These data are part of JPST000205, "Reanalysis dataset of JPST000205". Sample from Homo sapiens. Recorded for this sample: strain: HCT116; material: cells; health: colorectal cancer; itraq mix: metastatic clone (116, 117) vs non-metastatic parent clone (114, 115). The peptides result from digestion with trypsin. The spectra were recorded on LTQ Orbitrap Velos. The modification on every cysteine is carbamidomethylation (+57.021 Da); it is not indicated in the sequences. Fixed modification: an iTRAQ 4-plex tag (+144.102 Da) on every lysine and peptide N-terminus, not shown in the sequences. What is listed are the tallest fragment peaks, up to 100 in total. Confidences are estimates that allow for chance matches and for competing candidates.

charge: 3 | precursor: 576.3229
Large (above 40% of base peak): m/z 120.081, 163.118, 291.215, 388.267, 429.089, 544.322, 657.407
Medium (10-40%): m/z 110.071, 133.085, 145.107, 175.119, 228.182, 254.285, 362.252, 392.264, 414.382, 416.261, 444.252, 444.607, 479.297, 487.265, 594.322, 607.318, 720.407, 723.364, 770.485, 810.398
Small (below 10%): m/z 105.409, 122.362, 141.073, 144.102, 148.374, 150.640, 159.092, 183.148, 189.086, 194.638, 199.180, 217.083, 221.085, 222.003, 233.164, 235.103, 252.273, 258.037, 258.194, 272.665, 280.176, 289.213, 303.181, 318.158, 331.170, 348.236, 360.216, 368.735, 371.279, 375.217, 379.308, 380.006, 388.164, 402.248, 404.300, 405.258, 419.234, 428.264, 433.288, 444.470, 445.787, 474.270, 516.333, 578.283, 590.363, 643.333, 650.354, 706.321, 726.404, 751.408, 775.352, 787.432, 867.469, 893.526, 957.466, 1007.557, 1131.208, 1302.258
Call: SALQILFSEDSTK
Probability: 99%
Modified residues: only the fixed ones | Chemical formula: C71[13C]6H127N17[15N]2O25 | Monoisotopic mass: 1725.9393 Da | Mass error: +4.4 ppm | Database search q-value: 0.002 | Taxon: Homo sapiens | Order taken from the database: S1-A2
Interpreted peaks:
291.22: y1
392.26: y2
479.30: y3
594.32: y4
723.36: y5
810.40: y6
957.47: y7
303.18: b2
416.26: b3
544.32: b4
657.41: b5
770.49: b6
388.27: a3
516.33: a4
189.09: int. ST
217.08: int. SE
235.10: int. FS
120.08: imm(F)
145.11: tag ion